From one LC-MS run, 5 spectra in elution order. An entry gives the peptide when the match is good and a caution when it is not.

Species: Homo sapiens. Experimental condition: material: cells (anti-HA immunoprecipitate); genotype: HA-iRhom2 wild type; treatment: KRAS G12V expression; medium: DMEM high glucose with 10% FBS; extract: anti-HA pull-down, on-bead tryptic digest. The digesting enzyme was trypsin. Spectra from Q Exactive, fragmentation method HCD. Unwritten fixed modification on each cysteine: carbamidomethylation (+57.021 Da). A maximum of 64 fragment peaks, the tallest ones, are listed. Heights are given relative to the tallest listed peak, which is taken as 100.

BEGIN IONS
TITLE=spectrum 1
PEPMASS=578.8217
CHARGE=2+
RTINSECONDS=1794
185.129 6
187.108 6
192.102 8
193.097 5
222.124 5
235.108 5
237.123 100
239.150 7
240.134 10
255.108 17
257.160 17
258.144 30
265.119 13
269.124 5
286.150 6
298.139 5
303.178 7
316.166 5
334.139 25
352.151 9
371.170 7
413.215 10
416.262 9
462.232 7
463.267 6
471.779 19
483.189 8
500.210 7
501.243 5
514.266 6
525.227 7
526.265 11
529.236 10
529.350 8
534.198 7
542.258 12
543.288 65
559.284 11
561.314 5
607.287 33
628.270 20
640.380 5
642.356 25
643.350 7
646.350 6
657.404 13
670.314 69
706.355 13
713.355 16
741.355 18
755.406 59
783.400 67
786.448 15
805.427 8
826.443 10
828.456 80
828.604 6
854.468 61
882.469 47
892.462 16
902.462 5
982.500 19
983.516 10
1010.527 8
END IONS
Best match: [Acetyl]-VDREQLVQK - 0.80 or anything else - 0.20
Annotated peaks: 413.215 b3+; 542.258 b4+; 670.314 b5+; 783.400 b6+; 882.469 b7+; 1010.527 b8+; 257.160 y2-H2O+; 258.144 y2-NH3+; 525.227 b4-NH3+; 514.266 a4+; 755.406 a6+; 854.468 a7+; 529.236 int. DREQ
Another precursor seems to contribute: TYSVVPM[Oxidation]TSR (2+, m/z 578.79): 265.119 b2+; 352.151 b3+; 607.287 y5+; 706.355 y6+; 805.427 y7+; 892.462 y8+

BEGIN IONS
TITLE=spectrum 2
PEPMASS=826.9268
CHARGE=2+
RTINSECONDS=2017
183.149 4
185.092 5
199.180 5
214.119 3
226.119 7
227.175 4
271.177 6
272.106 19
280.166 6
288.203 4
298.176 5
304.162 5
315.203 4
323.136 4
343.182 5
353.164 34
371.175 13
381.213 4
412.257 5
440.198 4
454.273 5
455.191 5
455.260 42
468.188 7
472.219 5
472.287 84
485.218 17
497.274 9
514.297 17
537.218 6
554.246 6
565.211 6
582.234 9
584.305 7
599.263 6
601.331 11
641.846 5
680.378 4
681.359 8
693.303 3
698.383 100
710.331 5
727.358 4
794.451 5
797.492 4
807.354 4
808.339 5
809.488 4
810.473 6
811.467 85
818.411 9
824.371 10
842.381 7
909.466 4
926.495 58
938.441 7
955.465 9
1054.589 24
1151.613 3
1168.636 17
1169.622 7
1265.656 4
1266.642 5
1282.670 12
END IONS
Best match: no confident match

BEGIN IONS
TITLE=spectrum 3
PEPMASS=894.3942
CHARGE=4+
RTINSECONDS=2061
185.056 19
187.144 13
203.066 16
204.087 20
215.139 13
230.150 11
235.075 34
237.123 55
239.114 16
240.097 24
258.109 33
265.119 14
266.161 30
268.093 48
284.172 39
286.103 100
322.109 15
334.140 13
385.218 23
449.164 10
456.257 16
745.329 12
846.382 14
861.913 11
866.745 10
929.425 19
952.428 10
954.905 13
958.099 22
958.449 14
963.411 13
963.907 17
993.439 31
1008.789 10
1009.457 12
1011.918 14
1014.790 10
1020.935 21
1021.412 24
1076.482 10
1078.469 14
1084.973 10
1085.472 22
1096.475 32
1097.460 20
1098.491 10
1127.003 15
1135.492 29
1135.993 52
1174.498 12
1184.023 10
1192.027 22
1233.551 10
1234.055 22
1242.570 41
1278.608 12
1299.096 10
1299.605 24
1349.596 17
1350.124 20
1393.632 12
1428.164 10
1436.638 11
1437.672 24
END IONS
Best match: none found

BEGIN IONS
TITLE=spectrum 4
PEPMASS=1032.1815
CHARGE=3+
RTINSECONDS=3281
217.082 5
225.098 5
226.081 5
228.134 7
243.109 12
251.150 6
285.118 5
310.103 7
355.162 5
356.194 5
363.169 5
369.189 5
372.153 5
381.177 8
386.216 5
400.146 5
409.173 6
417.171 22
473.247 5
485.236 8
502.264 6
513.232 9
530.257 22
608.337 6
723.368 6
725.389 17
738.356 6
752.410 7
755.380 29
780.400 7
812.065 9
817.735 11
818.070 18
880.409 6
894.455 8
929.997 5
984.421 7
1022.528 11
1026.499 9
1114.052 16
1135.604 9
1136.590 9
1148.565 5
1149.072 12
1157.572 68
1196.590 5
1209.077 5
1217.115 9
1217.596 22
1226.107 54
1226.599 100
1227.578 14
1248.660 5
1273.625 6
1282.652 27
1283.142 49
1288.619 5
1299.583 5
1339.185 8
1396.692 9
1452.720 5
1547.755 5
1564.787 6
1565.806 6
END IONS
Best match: no reliable match

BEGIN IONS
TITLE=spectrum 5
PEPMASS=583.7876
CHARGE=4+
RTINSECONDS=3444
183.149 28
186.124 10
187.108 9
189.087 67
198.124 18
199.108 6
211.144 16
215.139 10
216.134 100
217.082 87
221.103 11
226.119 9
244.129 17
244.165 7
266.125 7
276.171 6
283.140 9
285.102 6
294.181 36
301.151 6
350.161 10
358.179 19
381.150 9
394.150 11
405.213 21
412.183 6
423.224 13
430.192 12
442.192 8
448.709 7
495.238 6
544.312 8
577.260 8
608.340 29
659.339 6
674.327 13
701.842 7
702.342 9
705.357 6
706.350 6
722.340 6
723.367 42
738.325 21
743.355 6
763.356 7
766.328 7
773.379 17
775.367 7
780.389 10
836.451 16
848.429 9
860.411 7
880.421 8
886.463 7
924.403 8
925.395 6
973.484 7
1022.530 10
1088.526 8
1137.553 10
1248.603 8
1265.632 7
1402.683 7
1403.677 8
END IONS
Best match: none found